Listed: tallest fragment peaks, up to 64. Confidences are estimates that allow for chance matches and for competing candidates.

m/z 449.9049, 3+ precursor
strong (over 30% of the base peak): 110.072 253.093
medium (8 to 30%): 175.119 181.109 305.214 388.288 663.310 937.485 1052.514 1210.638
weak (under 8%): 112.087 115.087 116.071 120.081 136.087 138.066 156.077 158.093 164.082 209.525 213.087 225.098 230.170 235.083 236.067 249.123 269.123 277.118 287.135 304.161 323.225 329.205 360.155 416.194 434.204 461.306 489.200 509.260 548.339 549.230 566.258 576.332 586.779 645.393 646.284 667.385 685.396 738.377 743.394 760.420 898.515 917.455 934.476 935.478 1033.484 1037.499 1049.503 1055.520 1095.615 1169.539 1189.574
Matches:
* HDK(+304.21)PDFER - 0.99
Chemical formula: C53[13C]7H91N15[15N]2O18
Calculated mass: 1346.6904 Da
Matched intensity: 72%
Protein: Titin (TTN, Q8WZ42)
Precursor neutral mass: 1346.693 Da
Order taken from the database: D5-F6
Interpreted peaks: 175.119 y1 | 304.161 y2 | 566.258 y4 | 663.310 y5 | 1095.615 y6 | 1210.638 y7 | 253.093 b2 | 685.396 b3 | 158.093 y1-NH3 | 287.135 y2-NH3 | 434.204 y3-NH3 | 549.230 y4-NH3 | 646.284 y5-NH3 | 235.083 b2-H2O | 667.385 b3-H2O | 225.098 a2 | 213.087 PD internal | 249.123 FE-CO internal | 277.118 FE internal | 360.155 PDF internal | 489.200 PDFE internal | 548.339 DK(+304.21) internal | 645.393 DK(+304.21)P internal | 760.420 DK(+304.21)PD internal | 110.072 imm H | 112.087 imm R-NH3 | 120.081 imm F | 305.214 tag ion

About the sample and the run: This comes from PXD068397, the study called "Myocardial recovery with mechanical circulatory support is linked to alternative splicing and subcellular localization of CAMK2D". The sample material stems from Homo sapiens. The digesting enzyme was trypsin. Acquired on Q Exactive HF-X. The peak lists were processed by MaxQuant, which moves fragments of known charge to their 1+ m/z.